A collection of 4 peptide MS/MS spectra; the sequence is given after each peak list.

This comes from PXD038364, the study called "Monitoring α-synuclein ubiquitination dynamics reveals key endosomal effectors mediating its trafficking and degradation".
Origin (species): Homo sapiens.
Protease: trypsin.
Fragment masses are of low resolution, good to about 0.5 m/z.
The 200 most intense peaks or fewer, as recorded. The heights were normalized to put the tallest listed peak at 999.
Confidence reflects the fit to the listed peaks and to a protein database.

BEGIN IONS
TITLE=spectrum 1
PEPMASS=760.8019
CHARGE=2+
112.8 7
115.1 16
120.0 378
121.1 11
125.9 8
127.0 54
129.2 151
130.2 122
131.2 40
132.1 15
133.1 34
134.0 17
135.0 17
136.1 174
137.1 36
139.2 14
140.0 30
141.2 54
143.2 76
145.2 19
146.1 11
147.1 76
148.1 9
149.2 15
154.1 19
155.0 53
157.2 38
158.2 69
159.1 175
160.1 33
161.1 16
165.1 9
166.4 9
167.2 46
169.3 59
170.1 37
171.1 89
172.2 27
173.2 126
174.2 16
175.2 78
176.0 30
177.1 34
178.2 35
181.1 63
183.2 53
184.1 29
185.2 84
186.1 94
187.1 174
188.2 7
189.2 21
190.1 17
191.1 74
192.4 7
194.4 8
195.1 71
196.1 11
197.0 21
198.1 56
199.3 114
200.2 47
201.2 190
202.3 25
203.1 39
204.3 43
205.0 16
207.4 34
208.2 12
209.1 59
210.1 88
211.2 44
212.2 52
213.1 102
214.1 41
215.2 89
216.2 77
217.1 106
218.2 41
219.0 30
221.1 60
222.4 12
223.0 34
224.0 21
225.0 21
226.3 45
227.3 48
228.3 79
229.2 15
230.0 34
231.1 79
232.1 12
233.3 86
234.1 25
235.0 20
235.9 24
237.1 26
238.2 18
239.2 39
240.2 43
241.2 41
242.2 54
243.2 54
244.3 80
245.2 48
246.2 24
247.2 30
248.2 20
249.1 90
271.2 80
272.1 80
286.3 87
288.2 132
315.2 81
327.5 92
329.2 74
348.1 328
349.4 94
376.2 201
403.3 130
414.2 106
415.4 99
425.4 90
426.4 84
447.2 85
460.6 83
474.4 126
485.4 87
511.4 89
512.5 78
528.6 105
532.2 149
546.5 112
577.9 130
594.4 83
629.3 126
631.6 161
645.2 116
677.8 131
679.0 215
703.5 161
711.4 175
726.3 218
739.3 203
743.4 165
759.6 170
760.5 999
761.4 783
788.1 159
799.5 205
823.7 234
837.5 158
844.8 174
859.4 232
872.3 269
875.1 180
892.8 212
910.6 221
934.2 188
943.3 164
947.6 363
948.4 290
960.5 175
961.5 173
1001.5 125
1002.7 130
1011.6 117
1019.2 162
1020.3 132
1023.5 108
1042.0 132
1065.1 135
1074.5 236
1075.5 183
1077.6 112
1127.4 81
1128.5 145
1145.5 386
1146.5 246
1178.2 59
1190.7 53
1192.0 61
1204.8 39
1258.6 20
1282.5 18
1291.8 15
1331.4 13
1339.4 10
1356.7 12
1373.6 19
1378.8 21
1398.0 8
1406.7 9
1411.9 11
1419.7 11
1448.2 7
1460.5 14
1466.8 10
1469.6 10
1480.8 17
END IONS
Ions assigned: 175.2 y1 +R, 403.3 y2 +C[+125.0477], 532.2 y3 +E, 859.4 y5 +C[+125.0477]V, 960.5 y6 +T, 1074.5 y7 +N, 1145.5 y8 +A, 1373.6 y9 +C[+125.0477], 376.2 b2 +FC[+125.0477], 447.2 b3 +A, 157.2 y1-H2O, 158.2 y1-NH3, 1356.7 y9-NH3, 872.3 b6-H2O, 348.1 a2, 1075.5 y7 isotope, 1146.5 y8 isotope
Peptide call: FC[+125.0477]ANTC[+125.0477]VEC[+125.0477]R
ID confidence: 90%
Other candidates: -
Source protein: Four and a half LIM domains protein 1 (FHL1, Q13642)

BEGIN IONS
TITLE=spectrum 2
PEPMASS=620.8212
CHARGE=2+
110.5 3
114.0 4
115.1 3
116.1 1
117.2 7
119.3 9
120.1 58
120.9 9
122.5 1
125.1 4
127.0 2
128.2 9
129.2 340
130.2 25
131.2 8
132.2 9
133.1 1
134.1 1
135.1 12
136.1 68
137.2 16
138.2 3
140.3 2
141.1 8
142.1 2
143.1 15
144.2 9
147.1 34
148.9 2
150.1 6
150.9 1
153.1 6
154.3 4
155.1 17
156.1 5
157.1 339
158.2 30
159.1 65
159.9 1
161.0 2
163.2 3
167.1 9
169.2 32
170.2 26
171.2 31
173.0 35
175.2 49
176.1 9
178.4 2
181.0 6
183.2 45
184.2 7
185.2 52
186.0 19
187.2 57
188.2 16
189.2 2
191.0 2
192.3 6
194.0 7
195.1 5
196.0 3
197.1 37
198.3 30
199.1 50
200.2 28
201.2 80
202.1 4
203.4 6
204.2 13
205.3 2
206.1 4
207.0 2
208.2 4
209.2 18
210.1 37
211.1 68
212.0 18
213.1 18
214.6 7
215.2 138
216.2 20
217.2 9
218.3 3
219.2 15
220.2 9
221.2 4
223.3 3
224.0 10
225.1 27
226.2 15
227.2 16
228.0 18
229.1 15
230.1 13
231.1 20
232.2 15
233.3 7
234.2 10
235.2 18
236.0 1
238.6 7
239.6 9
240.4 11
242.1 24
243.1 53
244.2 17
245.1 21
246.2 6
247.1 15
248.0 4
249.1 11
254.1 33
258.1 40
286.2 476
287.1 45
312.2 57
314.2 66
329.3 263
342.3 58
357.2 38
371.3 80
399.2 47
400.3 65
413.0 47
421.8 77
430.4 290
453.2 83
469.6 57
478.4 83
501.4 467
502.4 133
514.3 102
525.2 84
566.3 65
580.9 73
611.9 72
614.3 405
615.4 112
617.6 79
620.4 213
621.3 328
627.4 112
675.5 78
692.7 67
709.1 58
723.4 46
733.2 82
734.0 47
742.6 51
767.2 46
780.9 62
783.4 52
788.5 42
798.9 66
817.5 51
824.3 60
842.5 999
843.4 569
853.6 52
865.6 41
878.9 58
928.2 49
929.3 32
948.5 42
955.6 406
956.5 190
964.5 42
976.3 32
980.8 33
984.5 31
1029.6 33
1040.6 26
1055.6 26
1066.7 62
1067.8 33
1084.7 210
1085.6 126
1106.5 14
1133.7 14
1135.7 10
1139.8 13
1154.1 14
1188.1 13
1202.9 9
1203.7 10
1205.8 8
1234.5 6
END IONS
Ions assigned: 175.2 y1 +R, 329.3 y3 +PG, 430.4 y4 +T, 501.4 y5 +A, 614.3 y6 +I, 842.5 y7 +C[+125.0477], 955.6 y8 +I, 478.4 y8++, 1084.7 y9 +E, 157.1 b2 +GV, 286.2 b3 +E, 627.4 b5 +IC[+125.0477], 215.2 y2-NH3, 312.2 y3-NH3, 129.2 a2, 258.1 a3, 371.3 a4, 783.4 a7, 502.4 y5 isotope, 615.4 y6 isotope, 843.4 y7 isotope, 956.5 y8 isotope, 1085.6 y9 isotope
Peptide call: GVEIC[+125.0477]IATPGR
ID confidence: 90%
Other candidates: -

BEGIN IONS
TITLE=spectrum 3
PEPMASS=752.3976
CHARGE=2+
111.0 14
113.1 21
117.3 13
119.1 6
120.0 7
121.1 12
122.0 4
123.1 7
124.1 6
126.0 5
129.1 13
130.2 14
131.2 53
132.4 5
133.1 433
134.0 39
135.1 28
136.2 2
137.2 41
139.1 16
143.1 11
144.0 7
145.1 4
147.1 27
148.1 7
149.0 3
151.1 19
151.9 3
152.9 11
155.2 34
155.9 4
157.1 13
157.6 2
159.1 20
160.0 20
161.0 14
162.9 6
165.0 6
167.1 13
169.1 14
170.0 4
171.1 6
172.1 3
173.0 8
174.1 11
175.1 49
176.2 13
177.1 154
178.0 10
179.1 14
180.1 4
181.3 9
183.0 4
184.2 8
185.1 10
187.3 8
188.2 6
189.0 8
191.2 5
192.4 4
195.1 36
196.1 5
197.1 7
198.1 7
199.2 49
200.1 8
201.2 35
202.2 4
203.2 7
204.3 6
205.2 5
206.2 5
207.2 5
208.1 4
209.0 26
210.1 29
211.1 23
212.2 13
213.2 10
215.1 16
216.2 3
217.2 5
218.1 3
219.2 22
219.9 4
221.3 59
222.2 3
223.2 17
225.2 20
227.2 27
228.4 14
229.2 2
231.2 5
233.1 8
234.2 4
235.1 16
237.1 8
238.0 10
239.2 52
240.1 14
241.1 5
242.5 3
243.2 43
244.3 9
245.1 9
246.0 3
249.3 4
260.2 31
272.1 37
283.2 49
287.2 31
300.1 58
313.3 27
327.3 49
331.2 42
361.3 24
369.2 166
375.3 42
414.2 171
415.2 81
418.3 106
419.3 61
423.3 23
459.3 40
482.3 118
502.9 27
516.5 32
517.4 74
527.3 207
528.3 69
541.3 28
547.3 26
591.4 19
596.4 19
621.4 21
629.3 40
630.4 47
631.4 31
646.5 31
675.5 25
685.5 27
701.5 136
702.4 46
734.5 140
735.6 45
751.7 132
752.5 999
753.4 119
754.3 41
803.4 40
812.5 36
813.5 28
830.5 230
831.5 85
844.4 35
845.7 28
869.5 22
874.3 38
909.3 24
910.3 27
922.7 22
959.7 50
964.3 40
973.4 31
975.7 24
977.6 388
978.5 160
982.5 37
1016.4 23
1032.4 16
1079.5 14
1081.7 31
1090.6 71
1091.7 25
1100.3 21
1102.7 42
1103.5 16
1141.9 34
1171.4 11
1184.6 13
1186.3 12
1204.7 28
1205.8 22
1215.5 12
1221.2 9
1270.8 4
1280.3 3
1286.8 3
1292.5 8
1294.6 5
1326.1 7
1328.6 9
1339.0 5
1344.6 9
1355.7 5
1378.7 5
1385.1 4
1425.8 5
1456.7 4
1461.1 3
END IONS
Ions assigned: 147.1 y1 +K, 260.2 y2 +L, 361.3 y3 +T, 418.3 y4 +G, 517.4 y5 +V, 630.4 y6 +L, 701.5 y7 +A, 830.5 y8 +E, 977.6 y9 +F, 1090.6 y10 +L, 1204.7 y11 +N, 300.1 b2 +C[+125.0477]A, 414.2 b3 +N, 527.3 b4 +L, 803.4 b6 +FE, 874.3 b7 +A, 243.2 y2-NH3, 812.5 y8-H2O, 959.7 y9-H2O, 283.2 b2-NH3, 201.2 a1, 272.1 a2, 528.3 b4 isotope, 702.4 y7 isotope, 831.5 y8 isotope, 978.5 y9 isotope, 1091.7 y10 isotope, 1205.8 y11 isotope
Peptide call: C[+125.0477]ANLFEALVGTLK
ID confidence: 90%
Other candidates: -
Source protein: Costars family protein ABRACL (ABRACL, Q9P1F3)

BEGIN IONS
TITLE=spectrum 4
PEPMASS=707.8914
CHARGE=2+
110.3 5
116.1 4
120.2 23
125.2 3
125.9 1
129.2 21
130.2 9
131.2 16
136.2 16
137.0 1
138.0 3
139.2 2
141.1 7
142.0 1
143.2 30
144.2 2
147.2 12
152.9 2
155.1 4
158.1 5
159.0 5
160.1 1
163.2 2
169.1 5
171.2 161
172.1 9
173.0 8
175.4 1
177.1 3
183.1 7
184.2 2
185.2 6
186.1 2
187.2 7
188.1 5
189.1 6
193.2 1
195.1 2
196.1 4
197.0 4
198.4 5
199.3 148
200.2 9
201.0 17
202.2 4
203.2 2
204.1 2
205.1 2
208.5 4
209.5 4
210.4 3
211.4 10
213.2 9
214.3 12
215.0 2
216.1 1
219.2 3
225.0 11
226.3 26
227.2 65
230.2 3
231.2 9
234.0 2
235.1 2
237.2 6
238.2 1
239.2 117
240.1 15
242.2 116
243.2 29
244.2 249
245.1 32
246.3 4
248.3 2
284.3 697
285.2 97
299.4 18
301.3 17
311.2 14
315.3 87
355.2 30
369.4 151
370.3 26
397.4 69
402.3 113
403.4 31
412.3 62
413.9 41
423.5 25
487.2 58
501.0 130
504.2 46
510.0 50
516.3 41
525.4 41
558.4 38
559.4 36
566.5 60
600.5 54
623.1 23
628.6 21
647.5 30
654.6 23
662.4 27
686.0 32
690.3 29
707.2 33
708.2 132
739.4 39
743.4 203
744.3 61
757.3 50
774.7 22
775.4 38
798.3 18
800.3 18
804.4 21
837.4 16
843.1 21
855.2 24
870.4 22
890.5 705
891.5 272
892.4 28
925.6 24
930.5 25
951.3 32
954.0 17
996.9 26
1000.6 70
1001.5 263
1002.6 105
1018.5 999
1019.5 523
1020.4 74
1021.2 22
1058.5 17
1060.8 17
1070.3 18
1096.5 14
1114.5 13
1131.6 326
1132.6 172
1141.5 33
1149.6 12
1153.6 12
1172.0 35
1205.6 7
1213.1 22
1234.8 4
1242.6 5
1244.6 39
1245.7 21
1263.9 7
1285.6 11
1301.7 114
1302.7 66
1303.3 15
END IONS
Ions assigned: 244.2 y2 +PK, 315.3 y3 +A, 402.3 y4 +S, 743.4 y6 +C[+125.0477]L, 890.5 y7 +F, 1018.5 y8 +Q, 510.0 y8++, 1131.6 y9 +I, 566.5 y9++, 1301.7 y11 +GL, 171.2 b2 +IG, 284.3 b3 +L, 397.4 b4 +I, 525.4 b5 +Q, 129.2 y1-H2O, 226.3 y2-H2O, 227.2 y2-NH3, 1000.6 y8-H2O, 1001.5 y8-NH3, 501.0 y8-H2O++, 143.2 a2, 369.4 a4, 120.2 imm. F, 403.4 y4 isotope, 744.3 y6 isotope, 891.5 y7 isotope, 1002.6 y8-NH3 isotope, 1019.5 y8 isotope, 1132.6 y9 isotope, 1302.7 y11 isotope
Peptide call: IGLIQFC[+125.0477]LSAPK
ID confidence: 90%
Other candidates: -
Source protein: T-complex protein 1 subunit delta (CCT4, P50991)